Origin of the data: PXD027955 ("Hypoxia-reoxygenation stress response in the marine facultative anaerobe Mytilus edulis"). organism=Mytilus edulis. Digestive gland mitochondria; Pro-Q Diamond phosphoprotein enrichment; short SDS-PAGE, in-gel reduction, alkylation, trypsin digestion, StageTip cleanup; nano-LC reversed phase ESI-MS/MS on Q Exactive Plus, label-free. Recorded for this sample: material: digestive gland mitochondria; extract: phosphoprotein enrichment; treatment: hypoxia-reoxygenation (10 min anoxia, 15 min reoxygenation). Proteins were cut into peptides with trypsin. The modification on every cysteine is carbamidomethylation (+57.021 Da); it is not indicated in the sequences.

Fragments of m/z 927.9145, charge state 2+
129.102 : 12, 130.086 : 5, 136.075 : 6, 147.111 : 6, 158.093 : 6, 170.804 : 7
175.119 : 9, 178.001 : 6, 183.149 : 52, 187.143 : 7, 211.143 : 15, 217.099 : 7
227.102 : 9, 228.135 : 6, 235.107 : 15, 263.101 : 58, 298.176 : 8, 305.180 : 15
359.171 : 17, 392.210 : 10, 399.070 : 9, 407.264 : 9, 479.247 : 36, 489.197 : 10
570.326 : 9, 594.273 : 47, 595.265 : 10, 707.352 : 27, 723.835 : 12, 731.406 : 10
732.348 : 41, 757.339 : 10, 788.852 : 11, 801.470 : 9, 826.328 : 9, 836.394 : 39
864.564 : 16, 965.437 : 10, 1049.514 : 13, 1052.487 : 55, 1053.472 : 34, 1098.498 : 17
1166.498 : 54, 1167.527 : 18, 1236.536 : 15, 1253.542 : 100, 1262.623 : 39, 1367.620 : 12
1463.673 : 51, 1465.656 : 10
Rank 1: FDEPLSNSEEIDSSSAK
Confidence: 0.99
Theoretical neutral mass: 1853.8167 Da | Precursor error: -1.2 ppm | Observed mass: 1853.814 Da
Peak assignments: y1-H2O at 129.102, y1-NH3 at 130.086, y1 at 147.111, int PL-CO at 183.149, int PL at 211.143, int EP at 227.102, a2 at 235.107, b2 at 263.101, int PLS at 298.176, y3 at 305.180, y4 at 392.210, y5 at 479.247, b4 at 489.197, y6 at 594.273, y7 at 707.352, y14-NH3++ at 723.835, y14++ at 732.348, y8 at 836.394, y9 at 965.437, y10 at 1052.487, y11 at 1166.498, y12-NH3 at 1236.536, y12 at 1253.542, y14 at 1463.673